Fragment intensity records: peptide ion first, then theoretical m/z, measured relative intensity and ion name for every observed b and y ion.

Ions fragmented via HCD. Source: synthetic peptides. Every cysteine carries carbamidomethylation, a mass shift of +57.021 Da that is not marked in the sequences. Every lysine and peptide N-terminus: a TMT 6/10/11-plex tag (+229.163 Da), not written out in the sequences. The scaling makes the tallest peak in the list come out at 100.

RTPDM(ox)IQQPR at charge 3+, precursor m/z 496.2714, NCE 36
175.119=10.0 "y1"
193.639=5.0 "b1++"
244.163=6.0 "b2++"
272.172=13.0 "y2"
350.203=100.0 "b4++"
386.271=1.0 "b1"
400.230=11.0 "y3"
423.721=5.0 "b5++"
480.263=4.0 "b6++"
528.289=31.0 "y4"
544.292=10.0 "b7++"
608.321=6.0 "b8++"
641.373=15.0 "y5"
699.399=3.0 "b4"
788.408=8.0 "y6"
1000.488=1.0 "y8"
1087.577=1.0 "b7"

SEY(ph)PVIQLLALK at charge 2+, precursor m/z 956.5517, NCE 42
317.202=38.0 "b1"
376.276=92.0 "y1"
446.245=100.0 "b2"
489.360=49.0 "y2"
560.397=51.0 "y3"
673.481=34.0 "y4"
689.274=54.0 "b3"
786.327=11.0 "b4"
786.565=19.0 "y5"
885.396=41.0 "b5"
914.624=13.0 "y6"
998.480=23.0 "b6"
1027.708=11.0 "y7"
1126.538=17.0 "b7"
1223.829=12.0 "y9"
1239.622=10.0 "b8"
1352.706=6.0 "b9"

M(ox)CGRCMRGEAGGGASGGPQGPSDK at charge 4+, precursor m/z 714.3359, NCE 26
338.197=60.0 "y4++"
366.708=33.0 "y5++"
376.276=16.0 "y1"
479.264=45.0 "y7++"
491.303=11.0 "y2"
507.775=7.0 "y8++"
536.285=5.0 "y9++"
578.335=15.0 "y3"
633.274=17.0 "b17+++"
665.625=5.0 "b18+++"
675.387=80.0 "y4"
708.312=85.0 "b19+++"
727.319=100.0 "b20+++"
732.409=65.0 "y5"
759.670=3.0 "b21+++"
788.680=4.0 "b22+++"
827.023=10.0 "b23+++"
860.468=5.0 "y6"
892.387=8.0 "b15++"
920.897=16.0 "b16++"
949.408=60.0 "b17++"
957.520=3.0 "y7"
1061.964=39.0 "b19++"
1090.474=29.0 "b20++"

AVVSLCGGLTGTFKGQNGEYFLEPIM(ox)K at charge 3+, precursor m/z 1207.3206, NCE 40
301.207=95.8 "b1"
376.276=44.8 "y1"
400.276=100.0 "b2"
499.344=59.4 "b3"
523.311=8.3 "y2"
586.376=53.1 "b4"
699.460=21.9 "b5"
733.448=14.6 "y4"
859.491=13.5 "b6"
916.512=8.3 "b7"
925.534=10.4 "b14++"
954.045=4.2 "b15++"
973.534=24.0 "b8"
975.575=5.2 "y6"
1086.618=13.5 "b9"
1168.128=4.2 "b19++"
1187.666=6.2 "b10"
1249.659=6.2 "b20++"

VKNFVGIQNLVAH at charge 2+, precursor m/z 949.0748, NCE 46
156.077=100.0 "y1"
227.114=32.0 "y2"
326.182=3.0 "y3"
329.239=13.0 "b1"
552.352=76.0 "b6++"
608.895=17.0 "b7++"
672.924=12.0 "b8++"
686.497=11.0 "b2"
729.945=5.0 "b9++"
800.539=22.0 "b3"
947.608=16.0 "b4"
1046.676=8.0 "b5"
1103.698=15.0 "b6"
1216.782=4.0 "b7"
1344.840=2.0 "b8"
1458.883=1.0 "b9"

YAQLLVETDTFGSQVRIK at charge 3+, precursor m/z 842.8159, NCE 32
323.234=2.0 "y3++"
372.768=3.0 "y4++"
376.276=33.0 "y1"
393.234=39.0 "b1"
436.798=3.0 "y5++"
464.271=27.0 "b2"
480.314=2.0 "y6++"
489.360=15.0 "y2"
508.824=5.0 "y7++"
582.359=7.0 "y8++"
592.329=47.0 "b3"
632.882=100.0 "y9++"
645.461=5.0 "y3"
690.396=6.0 "y10++"
705.413=52.0 "b4"
740.920=27.0 "y11++"
805.441=24.0 "y12++"
818.497=51.0 "b5"
854.975=26.0 "y13++"
911.517=28.0 "y14++"
917.566=30.0 "b6"
959.620=5.0 "y6"
968.059=16.0 "y15++"
1016.641=16.0 "y7"
1019.544=7.0 "b16++"
1032.089=11.0 "y16++"
1046.608=21.0 "b7"
1067.607=22.0 "y17++"
1076.086=4.0 "b17++"
1163.710=9.0 "y8"
1262.683=26.0 "b9"
1363.731=4.0 "b10"
1379.784=5.0 "y10"
1480.832=7.0 "y11"
1510.799=2.0 "b11"
1609.875=9.0 "y12"
1708.943=6.0 "y13"
1822.027=2.0 "y14"

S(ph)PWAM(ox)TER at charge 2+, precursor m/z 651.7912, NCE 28
175.119=25.0 "y1"
304.162=5.0 "y2"
397.169=100.0 "b1"
405.209=5.0 "y3"
552.245=4.0 "y4"
623.282=5.0 "y5"
680.301=7.0 "b3"
751.338=7.0 "b4"
809.361=2.0 "y6"
898.373=2.0 "b5"
906.414=41.0 "y7"
1128.463=2.0 "b7"

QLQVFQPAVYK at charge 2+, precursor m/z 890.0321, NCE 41
358.229=85.0 "b1"
376.276=42.0 "y1"
471.313=50.0 "b2"
539.339=44.0 "y2"
599.371=100.0 "b3"
638.407=20.0 "y3"
698.440=47.0 "b4"
709.445=7.0 "y4"
806.497=58.0 "y5"
845.508=28.0 "b5"
934.556=3.0 "y6"
973.567=22.0 "b6"
1081.624=7.0 "y7"
1141.657=3.0 "b8"
1180.693=3.0 "y8"
1240.725=1.0 "b9"
1308.751=1.0 "y9"

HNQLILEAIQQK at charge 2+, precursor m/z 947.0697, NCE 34
367.229=73.3 "b1"
376.276=80.0 "y1"
481.272=62.6 "b2"
504.334=53.3 "y2"
539.316=10.7 "b7++"
609.331=93.3 "b3"
631.377=6.7 "b9++"
632.393=65.3 "y3"
695.406=8.0 "b10++"
722.415=100.0 "b4"
745.477=32.0 "y4"
816.514=50.7 "y5"
835.499=72.0 "b5"
945.557=40.0 "y6"
948.583=45.3 "b6"
1058.641=50.7 "y7"
1077.625=57.3 "b7"
1148.662=50.7 "b8"
1171.725=29.3 "y8"
1261.747=25.3 "b9"
1284.809=20.0 "y9"
1389.805=13.3 "b10"
1412.867=6.7 "y10"
1526.910=17.3 "y11"

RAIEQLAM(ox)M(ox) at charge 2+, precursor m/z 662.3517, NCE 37
166.053=37.0 "y1"
313.089=25.0 "y2"
350.221=24.0 "b4++"
384.126=5.0 "y3"
386.271=9.0 "b1"
414.250=74.0 "b5++"
470.793=74.0 "b6++"
497.210=1.0 "y4"
506.311=100.0 "b7++"
570.393=6.0 "b3"
579.829=13.0 "b8++"
699.435=34.0 "b4"
827.494=53.0 "b5"
940.578=33.0 "b6"
1011.615=37.0 "b7"
1158.650=1.0 "b8"

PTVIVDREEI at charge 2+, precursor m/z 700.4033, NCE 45
132.102=12.0 "y1"
428.271=57.0 "b2"
505.813=10.0 "b7++"
527.339=100.0 "b3"
546.288=79.0 "y4"
640.423=78.0 "b4"
661.315=6.0 "y5"
739.492=21.0 "b5"
760.384=20.0 "y6"
854.518=27.0 "b6"
873.468=12.0 "y7"
972.536=8.0 "y8"
1073.584=6.0 "y9"

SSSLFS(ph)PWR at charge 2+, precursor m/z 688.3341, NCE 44
175.119=100.0 "y1"
317.202=25.0 "b1"
361.198=9.0 "y2"
404.234=20.0 "b2"
458.251=53.0 "y3"
491.266=77.0 "b3"
604.350=76.0 "b4"
751.419=13.0 "b5"

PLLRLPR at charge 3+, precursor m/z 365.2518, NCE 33
136.589=3.0 "y2++"
175.119=42.0 "y1"
193.132=3.0 "y3++"
271.182=5.0 "y4++"
272.172=54.0 "y2"
327.223=8.0 "b1"
327.724=6.0 "y5++"
355.250=84.0 "b4++"
384.266=8.0 "y6++"
385.256=48.0 "y3"
411.792=24.0 "b5++"
440.307=100.0 "b2"
541.357=1.0 "y4"
553.391=17.0 "b3"
654.441=1.0 "y5"

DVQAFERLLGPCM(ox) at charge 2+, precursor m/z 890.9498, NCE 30
166.053=33.3 "y1"
345.197=100.0 "b1"
423.137=50.0 "y3"
444.266=50.0 "b2"
480.158=83.3 "y4"
538.290=16.7 "b7++"
572.324=50.0 "b3"
594.832=16.7 "b8++"
643.361=33.3 "b4"
651.374=33.3 "b9++"
679.885=33.3 "b10++"
790.430=33.3 "b5"
808.427=66.7 "b12++"
862.427=33.3 "y7"
919.472=33.3 "b6"
1209.575=16.7 "y10"
1301.741=50.0 "b9"
1358.763=16.7 "b10"